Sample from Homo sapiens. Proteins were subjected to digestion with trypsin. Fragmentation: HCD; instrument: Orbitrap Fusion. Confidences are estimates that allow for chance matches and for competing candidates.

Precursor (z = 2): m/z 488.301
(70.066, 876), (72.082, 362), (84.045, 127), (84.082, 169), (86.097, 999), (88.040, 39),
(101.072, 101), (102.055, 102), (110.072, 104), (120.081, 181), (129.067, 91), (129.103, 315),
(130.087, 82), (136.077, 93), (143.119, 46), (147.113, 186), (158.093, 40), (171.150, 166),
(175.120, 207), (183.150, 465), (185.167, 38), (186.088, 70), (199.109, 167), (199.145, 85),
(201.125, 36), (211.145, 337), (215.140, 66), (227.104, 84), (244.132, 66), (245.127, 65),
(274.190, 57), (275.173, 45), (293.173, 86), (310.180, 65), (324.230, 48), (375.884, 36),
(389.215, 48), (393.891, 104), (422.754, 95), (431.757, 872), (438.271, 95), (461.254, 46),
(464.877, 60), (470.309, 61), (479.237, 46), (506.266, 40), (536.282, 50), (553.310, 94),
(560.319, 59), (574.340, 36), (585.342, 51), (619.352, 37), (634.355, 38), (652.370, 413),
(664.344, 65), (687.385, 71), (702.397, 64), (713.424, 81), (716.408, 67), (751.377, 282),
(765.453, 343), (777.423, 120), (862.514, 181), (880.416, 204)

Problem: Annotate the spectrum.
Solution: 147.11 -> y1 | 310.18 -> y2 | 438.27 -> y3 | 652.37 -> y5 | 765.45 -> y6 | 862.51 -> y7 | 431.76 -> y7^2 | 211.15 -> b2 | 324.23 -> b3 | 129.10 -> y1-H2O | 130.09 -> y1-NH3 | 634.36 -> y5-H2O | 422.75 -> y7-H2O^2 | 183.15 -> a2 | 244.13 -> internal DK | 506.27 -> internal VDKY | 70.07 -> imm(P) | 72.08 -> imm(V) | 84.08 -> imm(K-NH3) | 86.10 -> imm(L/I) | 88.04 -> imm(D) | 136.08 -> imm(Y)

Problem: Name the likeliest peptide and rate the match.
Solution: LPIVDKYK (0.99)

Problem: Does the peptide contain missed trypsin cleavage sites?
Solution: Yes, 1; the enzyme did not cut after K6.

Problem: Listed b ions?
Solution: b2 and b3.

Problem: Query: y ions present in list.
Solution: y1, y2, y3, y5, y6 and y7.

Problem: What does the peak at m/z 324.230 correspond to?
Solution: m/z 324.230 corresponds to b3, i.e. the first 3 residues (LPI), charge 1+.